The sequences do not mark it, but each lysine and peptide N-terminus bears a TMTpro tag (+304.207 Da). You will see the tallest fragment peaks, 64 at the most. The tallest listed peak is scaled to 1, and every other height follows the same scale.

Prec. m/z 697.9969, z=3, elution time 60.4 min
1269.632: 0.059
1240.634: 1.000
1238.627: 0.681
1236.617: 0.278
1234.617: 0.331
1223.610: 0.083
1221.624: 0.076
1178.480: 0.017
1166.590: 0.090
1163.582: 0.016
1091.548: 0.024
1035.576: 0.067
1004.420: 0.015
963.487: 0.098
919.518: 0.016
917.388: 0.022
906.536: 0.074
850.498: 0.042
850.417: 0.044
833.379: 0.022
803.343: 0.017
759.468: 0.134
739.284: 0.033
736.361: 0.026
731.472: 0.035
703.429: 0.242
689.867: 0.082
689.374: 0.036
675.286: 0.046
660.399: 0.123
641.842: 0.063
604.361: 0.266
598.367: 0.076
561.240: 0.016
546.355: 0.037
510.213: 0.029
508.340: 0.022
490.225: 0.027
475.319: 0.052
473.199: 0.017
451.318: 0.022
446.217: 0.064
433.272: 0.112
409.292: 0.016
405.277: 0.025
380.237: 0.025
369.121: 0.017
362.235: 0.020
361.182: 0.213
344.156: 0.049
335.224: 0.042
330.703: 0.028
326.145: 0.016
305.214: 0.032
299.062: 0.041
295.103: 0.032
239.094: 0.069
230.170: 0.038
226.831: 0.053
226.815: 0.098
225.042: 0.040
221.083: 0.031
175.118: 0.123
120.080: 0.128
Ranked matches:
1. GIEVFSSSNQNDGM[Oxidation]MR - 0.60
2. GIEVFSSSNQNDGMM[Oxidation]R - 0.40
From protein: Lipoprotein (Bd2032, Q6MLH8)
Annotation (top candidate):
m/z 175.118: y(1)
m/z 510.213: y(4)
m/z 739.284: y(6)
m/z 362.235: b(1)
m/z 475.319: b(2)
m/z 604.361: b(3)
m/z 703.429: b(4)
m/z 850.498: b(5)
m/z 446.217: y(4)-CH4SO
m/z 561.240: y(5)-CH4SO
m/z 675.286: y(6)-CH4SO
m/z 803.343: y(7)-CH4SO
m/z 917.388: y(8)-CH4SO
m/z 1004.420: y(9)-CH4SO
m/z 1178.480: y(11)-CH4SO
m/z 919.518: b(6)-H2O
m/z 120.080: immonium F
m/z 305.214: tag ion
Likely also present: QLNVFEGER, charge 2, m/z 698.38; its peaks: y(3) 361.182, y(4) 490.225, b(2) 546.355, b(3) 660.399, y(6) 736.361, b(4) 759.468, b(5) 906.536, y(8) 963.487, b(6) 1035.576

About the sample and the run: Sample species: Bdellovibrio bacteriovorus HD100. Enzyme used for proteolysis: trypsin. Instrument of acquisition: Orbitrap Fusion Lumos.